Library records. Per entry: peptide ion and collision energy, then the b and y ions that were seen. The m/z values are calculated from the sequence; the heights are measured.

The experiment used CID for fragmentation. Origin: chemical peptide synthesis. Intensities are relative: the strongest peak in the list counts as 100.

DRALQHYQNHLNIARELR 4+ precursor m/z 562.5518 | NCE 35
172.090 1 b3++
175.119 6 y1
191.787 1 y4+++
209.126 1 y3++
215.466 1 y5+++
241.130 1 b6+++
253.161 1 y6+++
272.135 3 b2
287.177 1 y4++
288.203 37 y2
291.175 1 y7+++
322.696 1 y5++
343.172 3 b3
361.191 20 b6++
374.556 6 y9+++
376.184 1 b9+++
379.238 1 y6++
412.570 4 y10+++
417.246 4 y3
421.871 2 b10+++
436.259 5 y7++
442.722 18 b7++
455.257 3 y11+++
456.257 9 b4
459.565 3 b11+++
492.801 15 y8++
497.580 9 b12+++
506.752 13 b8++
509.611 54 y12+++
555.297 13 y13+++
558.953 1 b14+++
573.347 3 y4
584.315 46 b5
597.984 4 y14+++
610.987 11 b15+++
618.352 64 y10++
632.302 13 b10++
635.678 11 y15+++
644.384 18 y5
654.001 73 b16+++
659.357 15 y16+++
682.381 100 y11++
688.845 7 b11++
691.696 13 b17+++
711.391 4 y17+++
721.374 38 b6
745.866 3 b12++
757.468 5 y6
763.913 79 y12++
802.408 2 b13++
832.442 13 y13++
837.927 2 b14++
871.511 1 y7
884.437 5 b7
896.472 4 y14++
980.498 1 b16++
984.595 1 y8
988.532 1 y16++
1012.496 1 b8
1121.654 1 y9
1126.539 1 b9
1376.682 1 b11

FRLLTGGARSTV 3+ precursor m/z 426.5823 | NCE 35
152.592 1 b2++
209.134 1 b3++
219.134 2 y2
231.637 1 y4++
265.676 6 b4++
295.666 1 y6++
304.177 3 b2
306.166 11 y3
316.200 40 b5++
324.177 100 y7++
344.711 18 b6++
373.221 13 b7++
408.740 23 b8++
417.261 3 b3
431.243 1 y9++
462.267 23 y4
486.791 11 b9++
487.785 8 y10++
530.307 49 b10++
530.345 49 b4
533.304 21 y5
565.836 1 y11++
580.830 97 b11++
590.326 38 y6
631.393 55 b5
647.347 43 y7
688.414 15 b6
745.436 2 b7
748.395 5 y8
816.473 1 b8
861.479 1 y9

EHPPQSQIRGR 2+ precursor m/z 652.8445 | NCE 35
232.140 2 y2
267.109 2 b2
364.162 1 b3
388.242 1 y3
422.741 1 y7++
459.227 1 b8++
461.214 1 b4
471.267 5 y8++
501.326 1 y4
519.794 69 y9++
537.278 1 b9++
588.323 100 y10++
589.273 6 b5
629.384 5 y5
716.416 1 y6
804.363 1 b7
844.475 1 y7
941.528 2 y8
1038.580 4 y9
1073.549 1 b9
1130.570 3 b10

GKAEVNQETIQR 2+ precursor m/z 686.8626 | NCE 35
257.161 4 b3
300.161 2 b6++
303.178 14 y2
364.190 1 b7++
386.203 9 b4
416.262 13 y3
444.730 1 y7++
479.235 1 b9++
485.272 22 b5
494.265 2 y8++
517.309 37 y4
558.786 1 y9++
594.304 5 y10++
599.315 8 b6
646.352 33 y5
658.352 44 y11++
727.373 7 b7
774.410 28 y6
856.416 12 b8
888.453 100 y7
957.464 6 b9
987.522 55 y8
1070.548 12 b10
1116.564 34 y9
1187.601 53 y10
1198.606 9 b11